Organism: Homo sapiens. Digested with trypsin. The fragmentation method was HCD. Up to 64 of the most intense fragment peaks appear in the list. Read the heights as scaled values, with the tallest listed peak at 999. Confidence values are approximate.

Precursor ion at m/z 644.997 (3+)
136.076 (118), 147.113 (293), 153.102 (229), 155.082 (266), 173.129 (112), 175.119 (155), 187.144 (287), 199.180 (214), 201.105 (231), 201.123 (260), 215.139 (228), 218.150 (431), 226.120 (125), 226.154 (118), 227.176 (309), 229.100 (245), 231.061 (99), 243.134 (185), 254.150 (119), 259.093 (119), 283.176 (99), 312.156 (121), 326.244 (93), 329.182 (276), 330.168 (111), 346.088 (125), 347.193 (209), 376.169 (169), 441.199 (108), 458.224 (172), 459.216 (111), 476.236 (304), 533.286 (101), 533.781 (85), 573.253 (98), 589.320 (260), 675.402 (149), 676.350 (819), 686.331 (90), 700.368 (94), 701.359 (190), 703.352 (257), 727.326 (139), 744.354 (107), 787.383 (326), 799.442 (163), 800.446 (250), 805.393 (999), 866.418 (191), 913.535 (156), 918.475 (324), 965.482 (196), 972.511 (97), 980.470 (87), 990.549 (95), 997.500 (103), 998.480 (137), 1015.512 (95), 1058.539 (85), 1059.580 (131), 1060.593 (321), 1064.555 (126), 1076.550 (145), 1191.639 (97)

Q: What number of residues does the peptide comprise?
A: Length: 17 residues.

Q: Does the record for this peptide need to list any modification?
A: Yep: carbamylation on the N-terminus.

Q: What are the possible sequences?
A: [Carbamyl]-KKVDDDLGTIESLEEAK
Confidence: 99%

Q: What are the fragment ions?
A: 147.113 is y1, 187.144 is int TI-28, 201.123 is y2-17, 215.139 is int TI, 218.150 is y2, 231.061 is int DD, 243.134 is int IE, 259.093 is int EE, 283.176 is b2-17, 329.182 is y3-18, 330.168 is y3-17, 346.088 is int DDD, 347.193 is y3, 458.224 is y4-18, 476.236 is y4, 589.320 is y5, 676.350 is y6, 727.326 is b6-17, 744.354 is b6, 787.383 is y7-18, 805.393 is y7, 918.475 is y8, 997.500 is b9-18, 998.480 is b9-17, 1015.512 is b9, 1058.539 is y10-18, 1076.550 is y10

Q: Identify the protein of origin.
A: Myosin-10 (MYH10, P35580), residues 1378 to 1394.

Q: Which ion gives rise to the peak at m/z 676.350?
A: The annotation at m/z 676.350 is y6, which stands for the last 6 residues (SLEEAK), charge 1+.

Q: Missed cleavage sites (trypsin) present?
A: Yes; the enzyme missed 2, after K1 and K2.